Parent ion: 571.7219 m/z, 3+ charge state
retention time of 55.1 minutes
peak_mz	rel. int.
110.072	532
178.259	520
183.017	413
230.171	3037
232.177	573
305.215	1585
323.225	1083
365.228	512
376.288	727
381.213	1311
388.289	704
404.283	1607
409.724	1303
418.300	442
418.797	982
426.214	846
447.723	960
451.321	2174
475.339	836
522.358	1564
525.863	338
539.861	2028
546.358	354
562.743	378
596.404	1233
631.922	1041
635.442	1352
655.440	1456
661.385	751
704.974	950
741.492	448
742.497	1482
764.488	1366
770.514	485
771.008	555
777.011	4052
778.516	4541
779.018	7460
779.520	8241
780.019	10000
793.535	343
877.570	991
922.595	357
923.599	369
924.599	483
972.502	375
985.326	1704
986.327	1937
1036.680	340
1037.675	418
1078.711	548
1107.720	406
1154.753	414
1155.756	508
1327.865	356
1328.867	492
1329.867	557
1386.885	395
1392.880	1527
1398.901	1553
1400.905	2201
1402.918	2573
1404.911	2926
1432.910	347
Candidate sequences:
#1 (+304.21)-VK(+304.21)LELAK(+304.21) | high
PTMs: a TMTpro tag on the N-terminus, a TMTpro tag on K2 and a TMTpro tag on K7 | Calculated mass: 1712.1382 Da | Precursor mass error: +3.3 ppm | Explained intensity: 21% | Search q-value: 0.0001 | From protein: Mitochondrial proton/calcium exchanger protein (Letm1, Q9Z2I0) | Position in protein: 255-261 | Taxon: Mus musculus
Ion assignments: [(451.32, "y1+"), (539.86, "b4++"), (404.28, "b1+"), (305.22, "cleaved tag"), (522.36, "y2+"), (655.44, "y6++"), (764.49, "y4+"), (635.44, "y3+"), (596.40, "b5++"), (631.92, "b6++"), (877.57, "y5+"), (418.80, "b2++"), (475.34, "b3++"), (376.29, "a1+"), (1078.71, "b4+")]

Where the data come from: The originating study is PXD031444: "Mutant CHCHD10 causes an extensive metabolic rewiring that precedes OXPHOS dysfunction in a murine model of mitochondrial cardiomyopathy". Sample source (organism): Mus musculus. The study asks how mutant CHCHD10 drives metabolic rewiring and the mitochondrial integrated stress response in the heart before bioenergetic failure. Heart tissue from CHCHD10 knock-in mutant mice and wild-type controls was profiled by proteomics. Sample conditions: material: heart. Protease: trypsin. Spectra were acquired by HCD fragmentation; the instrument was Orbitrap Fusion Lumos.